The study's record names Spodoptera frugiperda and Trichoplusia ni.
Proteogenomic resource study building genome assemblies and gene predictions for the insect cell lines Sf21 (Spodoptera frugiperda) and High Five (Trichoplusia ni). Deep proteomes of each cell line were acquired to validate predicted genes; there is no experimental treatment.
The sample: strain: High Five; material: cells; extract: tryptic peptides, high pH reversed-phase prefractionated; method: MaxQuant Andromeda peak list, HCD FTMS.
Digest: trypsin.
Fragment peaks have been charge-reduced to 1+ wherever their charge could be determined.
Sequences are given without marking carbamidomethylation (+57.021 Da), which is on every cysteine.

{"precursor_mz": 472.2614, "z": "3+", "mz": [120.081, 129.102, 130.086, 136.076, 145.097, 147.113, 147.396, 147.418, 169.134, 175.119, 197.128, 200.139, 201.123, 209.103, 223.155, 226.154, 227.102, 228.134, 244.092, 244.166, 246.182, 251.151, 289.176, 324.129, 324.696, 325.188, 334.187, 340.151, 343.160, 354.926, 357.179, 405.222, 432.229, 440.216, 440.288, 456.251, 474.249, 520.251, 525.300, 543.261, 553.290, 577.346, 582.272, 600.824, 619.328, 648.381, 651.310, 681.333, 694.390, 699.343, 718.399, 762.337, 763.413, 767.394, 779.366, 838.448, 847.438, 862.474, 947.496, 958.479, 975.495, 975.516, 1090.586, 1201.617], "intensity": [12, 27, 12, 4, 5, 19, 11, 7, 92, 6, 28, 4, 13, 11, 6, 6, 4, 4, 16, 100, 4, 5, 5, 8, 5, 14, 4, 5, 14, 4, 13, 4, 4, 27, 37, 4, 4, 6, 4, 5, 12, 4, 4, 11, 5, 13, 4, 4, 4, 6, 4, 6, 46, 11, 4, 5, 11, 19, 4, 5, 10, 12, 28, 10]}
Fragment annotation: 147.113 -> y1 +K, 244.166 -> y2 +P, 440.288 -> y4 +PV, 577.346 -> y5 +H, 289.176 -> y5^2, 648.381 -> y6 +A, 324.696 -> y6^2, 763.413 -> y7 +D, 862.474 -> y8 +V, 1090.586 -> y10 +DL, 197.128 -> b2 +PV, 325.188 -> b3 +Q, 440.216 -> b4 +D, 767.394 -> b7 +LVD, 975.495 -> b9 +AH, 129.102 -> y1-H2O, 130.086 -> y1-NH3, 226.154 -> y2-H2O, 1201.617 -> y11-NH3, 600.824 -> y11-H2O^2, 169.134 -> a2, 947.496 -> a9, 200.139 -> int VQ-CO, 209.103 -> int AH, 228.134 -> int VQ, 244.092 -> int QD, 324.129 -> int DAH, 334.187 -> int HPV, 343.160 -> int VQD, 357.179 -> int QDL, 405.222 -> int AHPV
Candidates: {"PVQDLVDAHPVPK": "very strong, 99%"}
Elemental formula: C64H103N17O19; Calculated monoisotopic mass: 1413.7616 Da; Mass error: +0.5 ppm; Backbone bonds with an ion: 10 of 12; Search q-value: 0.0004; Species: Trichoplusia ni; Precursor neutral mass: 1413.762 Da; Stretches of unproven order: P1-V2, P10-V11